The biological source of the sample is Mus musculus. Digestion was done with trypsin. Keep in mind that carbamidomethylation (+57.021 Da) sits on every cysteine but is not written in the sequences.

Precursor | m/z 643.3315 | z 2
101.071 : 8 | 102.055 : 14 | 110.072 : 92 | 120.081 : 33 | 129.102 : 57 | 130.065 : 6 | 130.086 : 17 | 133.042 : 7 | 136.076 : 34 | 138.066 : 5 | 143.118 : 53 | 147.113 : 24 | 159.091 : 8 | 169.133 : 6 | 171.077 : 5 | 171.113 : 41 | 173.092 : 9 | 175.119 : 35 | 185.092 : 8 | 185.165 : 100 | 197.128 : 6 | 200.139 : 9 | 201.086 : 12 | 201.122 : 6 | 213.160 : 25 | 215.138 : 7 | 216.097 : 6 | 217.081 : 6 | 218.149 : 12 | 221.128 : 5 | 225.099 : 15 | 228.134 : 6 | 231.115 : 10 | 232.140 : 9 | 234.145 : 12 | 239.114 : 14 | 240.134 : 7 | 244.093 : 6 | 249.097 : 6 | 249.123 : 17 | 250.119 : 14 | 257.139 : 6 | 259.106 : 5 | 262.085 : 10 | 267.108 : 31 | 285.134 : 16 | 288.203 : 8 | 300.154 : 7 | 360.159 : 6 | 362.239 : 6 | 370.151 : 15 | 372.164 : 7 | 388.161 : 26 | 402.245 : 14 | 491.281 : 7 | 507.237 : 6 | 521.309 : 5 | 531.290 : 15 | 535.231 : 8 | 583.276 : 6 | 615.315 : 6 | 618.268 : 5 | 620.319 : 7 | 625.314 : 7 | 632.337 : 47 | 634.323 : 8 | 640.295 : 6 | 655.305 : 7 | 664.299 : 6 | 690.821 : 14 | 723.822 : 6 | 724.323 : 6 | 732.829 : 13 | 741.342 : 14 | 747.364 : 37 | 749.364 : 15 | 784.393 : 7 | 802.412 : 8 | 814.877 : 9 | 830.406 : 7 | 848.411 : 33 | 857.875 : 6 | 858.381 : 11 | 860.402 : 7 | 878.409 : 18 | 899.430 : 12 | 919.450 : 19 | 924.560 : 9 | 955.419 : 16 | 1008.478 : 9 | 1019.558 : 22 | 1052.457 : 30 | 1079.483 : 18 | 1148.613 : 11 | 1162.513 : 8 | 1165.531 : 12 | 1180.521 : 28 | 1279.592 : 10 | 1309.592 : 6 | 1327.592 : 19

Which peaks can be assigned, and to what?
147.113 y1 | 218.149 y2 | 1019.558 y9 | 267.108 b2 | 655.305 b6 | 955.419 b8 | 129.102 y1-H2O | 130.086 y1-NH3 | 200.139 y2-H2O | 201.122 y2-NH3 | 802.412 y7-NH3 | 249.097 b2-H2O | 239.114 a2 | 634.323 p-H2O 2+ | 102.055 imm E | 110.072 imm H | 159.091 imm W

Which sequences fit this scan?
- HESLTSWNLAK (confidence 0.99)
Looks chimeric with: VIYSHFTCATDTENIR [z=3] - 175.119 y1 | 213.160 b2 | 288.203 y2 | 402.245 y3 | 531.290 y4 | 632.337 y5 | 747.364 y6 | 848.411 y7 | 919.450 y8 | 1079.483 y9 | 1180.521 y10 | 1327.592 y11